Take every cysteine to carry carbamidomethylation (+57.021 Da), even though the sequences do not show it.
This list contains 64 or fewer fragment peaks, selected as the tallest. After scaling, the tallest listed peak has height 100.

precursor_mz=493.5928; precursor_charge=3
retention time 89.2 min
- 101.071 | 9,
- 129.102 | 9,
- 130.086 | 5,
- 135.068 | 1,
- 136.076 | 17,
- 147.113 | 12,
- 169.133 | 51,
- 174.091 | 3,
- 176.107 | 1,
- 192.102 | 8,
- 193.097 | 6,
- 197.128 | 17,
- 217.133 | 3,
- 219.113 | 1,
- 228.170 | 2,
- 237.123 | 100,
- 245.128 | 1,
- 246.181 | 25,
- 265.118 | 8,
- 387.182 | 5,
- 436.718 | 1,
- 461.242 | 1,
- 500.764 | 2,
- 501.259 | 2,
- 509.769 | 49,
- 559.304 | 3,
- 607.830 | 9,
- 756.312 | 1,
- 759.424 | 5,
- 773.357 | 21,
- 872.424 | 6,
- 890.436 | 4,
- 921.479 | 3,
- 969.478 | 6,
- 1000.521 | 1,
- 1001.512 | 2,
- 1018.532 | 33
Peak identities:
  147.113 y1
  246.181 y2
  921.479 y7
  1018.532 y8
  509.769 y8^2
  559.304 y9^2
  607.830 y10^2
  265.118 b2
  461.242 b4
  129.102 y1-H2O
  130.086 y1-NH3
  228.170 y2-H2O
  1000.521 y8-H2O
  1001.512 y8-NH3
  500.764 y8-H2O^2
  501.259 y8-NH3^2
  237.123 a2
  169.133 internal-PV-CO
  197.128 internal-PV
  217.133 internal-PF-CO
  245.128 internal-PF
  773.357 internal-PFQRED
  101.071 immonium Q
  136.076 immonium Y
Best hit: TYPVPFQREDVK
Match probability: 0.99
Mods: none; Precursor mass error: +0.0 ppm; Share of listed intensity explained: 89%; Backbone bonds with an ion: 6 of 11; Protein: UDP-glucuronosyltransferase 1A1 (UGT1A1, P22309); Taxon: Homo sapiens; Order not shown by the fragments: T1-Y2, F6-D10

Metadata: The sample was taken from Homo sapiens. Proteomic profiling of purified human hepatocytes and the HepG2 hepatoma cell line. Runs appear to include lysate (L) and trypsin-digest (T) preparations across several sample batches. Sample conditions: method: Q Exactive, LC-MS/MS. The proteins were cleaved with trypsin. The method of fragmentation was HCD.